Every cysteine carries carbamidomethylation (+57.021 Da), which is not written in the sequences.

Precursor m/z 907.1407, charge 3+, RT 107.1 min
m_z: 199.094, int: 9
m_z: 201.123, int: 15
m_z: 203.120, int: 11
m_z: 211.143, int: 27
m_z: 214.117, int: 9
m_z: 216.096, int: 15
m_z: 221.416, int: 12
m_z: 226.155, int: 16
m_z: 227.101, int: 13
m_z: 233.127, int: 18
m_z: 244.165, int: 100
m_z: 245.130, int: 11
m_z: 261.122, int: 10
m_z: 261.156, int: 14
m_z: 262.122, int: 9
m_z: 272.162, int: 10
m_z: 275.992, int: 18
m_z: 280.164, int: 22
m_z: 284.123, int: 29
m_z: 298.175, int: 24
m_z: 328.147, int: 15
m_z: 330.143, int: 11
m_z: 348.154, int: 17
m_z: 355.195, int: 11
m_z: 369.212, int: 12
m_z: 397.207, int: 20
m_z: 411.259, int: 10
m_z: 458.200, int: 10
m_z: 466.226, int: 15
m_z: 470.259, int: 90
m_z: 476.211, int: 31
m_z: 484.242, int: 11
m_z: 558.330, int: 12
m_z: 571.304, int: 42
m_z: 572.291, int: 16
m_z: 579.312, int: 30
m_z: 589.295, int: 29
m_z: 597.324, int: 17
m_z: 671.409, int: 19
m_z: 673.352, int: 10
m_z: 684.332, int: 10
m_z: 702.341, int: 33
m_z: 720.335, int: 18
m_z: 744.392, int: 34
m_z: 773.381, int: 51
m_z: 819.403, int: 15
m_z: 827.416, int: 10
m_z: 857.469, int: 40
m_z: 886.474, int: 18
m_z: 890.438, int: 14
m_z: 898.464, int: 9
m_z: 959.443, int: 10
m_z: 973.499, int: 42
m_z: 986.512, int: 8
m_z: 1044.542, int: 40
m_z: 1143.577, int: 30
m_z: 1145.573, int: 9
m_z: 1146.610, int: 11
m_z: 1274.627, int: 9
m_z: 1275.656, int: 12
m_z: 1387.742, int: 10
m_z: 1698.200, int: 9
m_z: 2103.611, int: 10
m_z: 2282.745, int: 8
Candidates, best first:
#1 ADPISLFLPYSQLMVASLAMTPEPK (99%)
Mass error: -0.4 ppm | Matched intensity: 79% | Cleavages seen: 16 of 24 | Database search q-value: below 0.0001 | Organism: Nitrospira moscoviensis
Ion assignments:
- internal IS, 201.12
- internal PI, 211.14
- internal SQ, 216.10
- y2-H2O, 226.16
- internal PE, 227.10
- internal PY-CO, 233.13
- y2, 244.17
- internal LM, 245.13
- internal PY, 261.12
- internal ASL, 272.16
- internal PIS-H2O, 280.16
- b3, 284.12
- internal PIS, 298.18
- internal TPE, 328.15
- internal PYS-H2O, 330.14
- internal PYS, 348.15
- y3-H2O, 355.20
- a4, 369.21
- b4, 397.21
- internal PISL, 411.26
- b5-H2O, 466.23
- y4, 470.26
- internal PYSQ, 476.21
- b5, 484.24
- internal PISLF, 558.33
- y5, 571.30
- b6-H2O, 579.31
- internal PYSQL, 589.30
- b6, 597.32
- internal PISLFL, 671.41
- y6-H2O, 684.33
- y6, 702.34
- internal PYSQLM, 720.34
- b7, 744.39
- y7, 773.38
- b8, 857.47
- y8, 886.47
- y9, 973.50
- y10, 1044.54
- y12, 1274.63
- y13, 1387.74

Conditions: The biological source of the sample is Nitrospira moscoviensis. Experimental condition: run type: fraction series; strain: M-1; genome: NZ_CP011801.1; material: cells; medium: NOB mineral salts medium with nitrite; setting: membrane bioreactor, steady state; extract: soluble protein fraction, high pH reversed-phase fractionated; fraction: high pH fraction 8. Digestion: trypsin. The data come from Q Exactive.